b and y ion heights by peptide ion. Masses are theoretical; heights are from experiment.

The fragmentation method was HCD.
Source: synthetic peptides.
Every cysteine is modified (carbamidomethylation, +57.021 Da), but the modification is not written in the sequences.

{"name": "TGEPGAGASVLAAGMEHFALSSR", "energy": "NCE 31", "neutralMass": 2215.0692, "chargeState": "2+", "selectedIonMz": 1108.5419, "mz_values": [159.0764,175.1190,262.1510,288.1190,349.1830,462.2671,513.2303,533.3042,570.2518,641.2889,680.3726,695.3508,728.3210,788.4011,817.4315,827.3893,852.4303,887.9489,916.4596,940.4734,946.4741,964.9860,1011.5106,1029.5073,1077.5146,1082.5476,1134.5360,1205.5731,1276.6102,1389.6943,1488.7628,1575.7948,1646.8319,1683.7795,1703.8534,1754.8167,1774.8905,1831.9120,1867.9008,1928.9647], "intensity_values": [0.035,0.034,0.019,0.039,0.089,0.050,0.050,0.081,0.031,0.081,0.083,0.017,0.043,0.020,0.114,0.060,0.043,0.044,0.016,0.040,0.070,1.000,0.030,0.017,0.046,0.023,0.358,0.354,0.399,0.404,0.140,0.193,0.057,0.018,0.171,0.024,0.030,0.036,0.024,0.025], "annotation": ["b2","y1","y2","b3","y3","y4","b6","y5","b7","b8","y6","y13++","b9","y15++","y7","b10","y17++","y18++","y19++","b11","y8","y20++","b12","y21++","y9","b13","y10","y11","y12","y13","y14","y15","y16","b18","y17","b19","y18","y19","b20","y20"]}

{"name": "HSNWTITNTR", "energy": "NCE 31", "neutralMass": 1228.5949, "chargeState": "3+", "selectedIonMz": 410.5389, "mz_values": [175.1190,225.0982,246.1323,263.1139,276.1666,313.6377,339.1411,390.2096,491.2572,525.2205,604.3413,626.2681,705.3890], "intensity_values": [0.123,0.220,0.011,0.024,0.060,0.008,0.130,0.194,1.000,0.140,0.517,0.066,0.077], "annotation": ["y1","b2","y4++","b4++","y2","b5++","b3","y3","y4","b4","y5","b5","y6"]}

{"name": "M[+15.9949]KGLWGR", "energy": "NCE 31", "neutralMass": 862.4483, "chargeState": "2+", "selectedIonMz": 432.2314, "mz_values": [175.1190,232.1404,266.1555,276.1376,333.1591,358.7137,418.2197,446.2432,531.3038,588.3253,632.3225,716.4202], "intensity_values": [0.088,0.089,0.003,0.074,0.035,0.072,0.229,0.013,0.188,1.000,0.004,0.119], "annotation": ["y1","y2","y4++","b2","b3","y6++","y3","b4","y4","y5","b5","y6"]}

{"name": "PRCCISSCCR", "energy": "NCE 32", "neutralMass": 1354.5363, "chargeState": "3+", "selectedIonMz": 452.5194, "mz_values": [175.1190,248.0938,254.1611,287.6149,291.6098,335.1496,387.6729,414.1918,495.1802,574.2225,582.2123,629.7490,669.2443,687.3065,774.3386,782.3284], "intensity_values": [0.134,0.019,0.087,0.303,0.030,0.103,0.050,0.078,0.241,0.519,0.514,0.098,1.000,0.073,0.016,0.057], "annotation": ["y1","y3++","b2","b4++","y4++","y2","b6++","b3","y3","b4","y4","y9++","y5","b5","b6","y6"]}

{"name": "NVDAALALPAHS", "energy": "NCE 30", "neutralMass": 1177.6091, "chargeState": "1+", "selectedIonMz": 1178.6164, "mz_values": [214.1186,243.1088,314.1459,329.1456,400.1827,411.1987,471.2198,524.2827,584.3038,595.3198,655.3409,708.4039,768.4250,779.4410,850.4781,865.4778,965.5051,1073.5739], "intensity_values": [0.042,0.285,0.050,0.042,0.086,1.000,0.181,0.233,0.185,0.101,0.309,0.034,0.096,0.019,0.042,0.014,0.012,0.046], "annotation": ["b2","y2","y3","b3","b4","y4","b5","y5","b6","y6","b7","y7","b8","y8","y9","b9","y10","b11"]}

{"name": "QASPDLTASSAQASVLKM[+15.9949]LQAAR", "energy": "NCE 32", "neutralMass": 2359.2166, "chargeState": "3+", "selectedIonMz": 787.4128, "mz_values": [200.1030,287.1350,701.8954,705.3712,745.4114,788.9274,824.4460,833.4662,874.9698,931.5118,946.5502,989.0253,1037.5516,1081.0677,1203.6877], "intensity_values": [0.667,0.404,0.160,0.279,0.317,0.382,0.922,0.187,0.980,0.434,0.238,0.265,1.000,0.503,0.177], "annotation": ["b2","b3","y13++","y6","y14++","y15++","y16++","y7","y17++","y18++","y8","y19++","y20++","y21++","y11"]}

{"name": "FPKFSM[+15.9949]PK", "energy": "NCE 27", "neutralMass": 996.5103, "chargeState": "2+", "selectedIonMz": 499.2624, "mz_values": [147.1128,244.1656,245.1284,373.2234,377.2018,391.2010,425.7282,478.2330,520.2918,625.3014,753.3964,850.4492], "intensity_values": [0.009,0.085,0.140,0.060,0.470,0.010,1.000,0.089,0.028,0.368,0.400,0.114], "annotation": ["y1","y2","b2","b3","y6++","y3","y7++","y4","b4","y5","y6","y7"]}

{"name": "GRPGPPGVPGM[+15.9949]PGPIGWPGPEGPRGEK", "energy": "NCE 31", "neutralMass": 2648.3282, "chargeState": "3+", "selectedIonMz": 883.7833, "mz_values": [147.1128,214.1299,368.2041,435.2274,436.7405,463.7382,465.2568,510.2582,512.2645,558.7845,587.2953,605.3042,619.3311,633.8149,635.8217,643.3522,692.3637,718.3995,720.8745,738.8834,767.3940,772.3948,813.9141,815.9205,862.4405,869.4476,872.4737,926.4690,966.4753,1019.5091,1023.5218,1173.5834,1209.6011,1218.6101,1266.6226,1379.7067,1383.7202,1440.7416,1476.7594,1626.8209,1630.8336], "intensity_values": [0.031,0.052,0.009,0.055,0.031,0.018,0.009,0.095,0.399,0.013,0.153,0.050,0.030,0.039,0.037,0.106,0.087,0.339,0.118,0.090,0.018,0.012,0.114,0.274,0.233,0.068,0.078,0.107,0.065,0.346,1.000,0.102,0.071,0.017,0.250,0.015,0.032,0.039,0.078,0.018,0.042], "annotation": ["y1","b2","b4","y8++","b10++","y9++","b5","b11++","y10++","b12++","b13++","y11++","b7","y12++","b14++","y6","b15++","b8","b16++","y14++","y15++","y7","b17++","y16++","b18++","y8","b10","y9","y19++","b11","y10","b13","y11","y25++","y12","y13","b15","b16","y14","b17","y16"]}

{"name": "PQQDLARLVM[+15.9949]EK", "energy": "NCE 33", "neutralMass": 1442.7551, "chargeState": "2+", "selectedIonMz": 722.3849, "mz_values": [147.1128,226.1186,276.1554,354.1772,396.2258,405.2169,423.1908,461.7589,469.2041,488.2864,511.2931,522.2592,582.2882,584.8108,609.8292,635.3433,649.3321,673.8585,791.4444,809.4265,862.4815,922.5105,975.5656,1021.5789,1090.5925,1168.6143,1218.6511,1346.7097], "intensity_values": [0.272,1.000,0.187,0.427,0.030,0.063,0.299,0.125,0.297,0.023,0.086,0.067,0.031,0.108,0.088,0.063,0.110,0.280,0.096,0.151,0.167,0.127,0.190,0.331,0.219,0.081,0.388,0.033], "annotation": ["y1","b2","y2","b3","y6++","b7++","y3","b8++","b4","y8++","b9++","y4","b5","b10++","y10++","y5","b11++","y11++","y6","b7","y7","b8","y8","b9","y9","b10","y10","y11"]}

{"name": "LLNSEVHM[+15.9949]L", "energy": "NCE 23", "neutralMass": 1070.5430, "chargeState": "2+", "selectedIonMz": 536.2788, "mz_values": [132.1019,227.1754,279.1373,341.2183,366.1733,397.2138,416.1962,423.1947,428.2504,470.7315,479.7368,515.2646,557.2930,644.3073,656.3614,731.3392,793.4203,845.3822,940.4557,958.4662], "intensity_values": [0.013,0.548,0.029,0.102,0.005,0.005,0.123,0.091,0.023,0.046,0.087,0.126,0.032,0.078,0.014,0.213,0.013,1.000,0.006,0.102], "annotation": ["y1","b2","y2","b3","y6++","b7++","y3","y7++","b4","b8++","y8++","y4","b5","y5","b6","y6","b7","y7","b8","y8"]}

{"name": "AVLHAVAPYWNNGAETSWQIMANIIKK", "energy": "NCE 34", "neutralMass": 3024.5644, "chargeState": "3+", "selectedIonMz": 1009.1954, "mz_values": [147.1128,171.1128,275.2078,388.2918,421.2558,492.2929,501.3759,591.3613,615.4188,662.3984,686.4559,697.3542,817.4964,922.5145,930.5805,1058.6390,1108.5939,1182.5939,1244.7184,1331.7504,1432.7981,1561.8407], "intensity_values": [0.187,0.083,0.289,0.106,0.456,0.768,0.102,0.752,0.159,1.000,0.222,0.244,0.407,0.420,0.306,0.277,0.137,0.117,0.234,0.184,0.155,0.114], "annotation": ["y1","b2","y2","y3","b4","b5","y4","b6","y5","b7","y6","b13++","y7","b9","y8","y9","b10","y20++","y10","y11","y12","y13"]}

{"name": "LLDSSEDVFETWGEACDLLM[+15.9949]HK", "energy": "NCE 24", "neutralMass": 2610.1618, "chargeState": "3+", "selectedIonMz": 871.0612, "mz_values": [147.1128,227.1754,342.2024,657.3752,738.8342,803.3554,859.4044,876.8896,926.4238,983.9373,1003.4700,1048.4586,1091.9746,1135.4906,1189.5341,1193.0042,1249.5461,1476.6610], "intensity_values": [0.018,0.327,0.107,0.026,0.040,0.031,0.041,0.137,0.113,0.161,0.028,0.154,0.153,0.253,0.125,1.000,0.104,0.025], "annotation": ["y1","b2","b3","y5","y12++","y13++","b8","y14++","y15++","y16++","y8","y17++","y18++","y19++","y10","y20++","y21++","y12"]}

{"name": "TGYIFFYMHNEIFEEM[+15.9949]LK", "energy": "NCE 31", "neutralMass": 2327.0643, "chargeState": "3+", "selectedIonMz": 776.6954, "mz_values": [147.1128,159.0764,260.1969,322.1397,407.2323,435.2238,536.2748,582.2922,653.3108,665.3174,718.8311,800.3627,812.3859,873.8969,925.4699,947.4312,1003.9731,1054.5126,1168.5554,1305.6144], "intensity_values": [0.130,0.174,0.097,1.000,0.206,0.123,0.123,0.033,0.187,0.072,0.106,0.103,0.227,0.161,0.156,0.242,0.090,0.120,0.136,0.096], "annotation": ["y1","b2","y2","b3","y3","b4","y4","b5","y10++","y5","y11++","y12++","y6","y13++","y7","y14++","y15++","y8","y9","y10"]}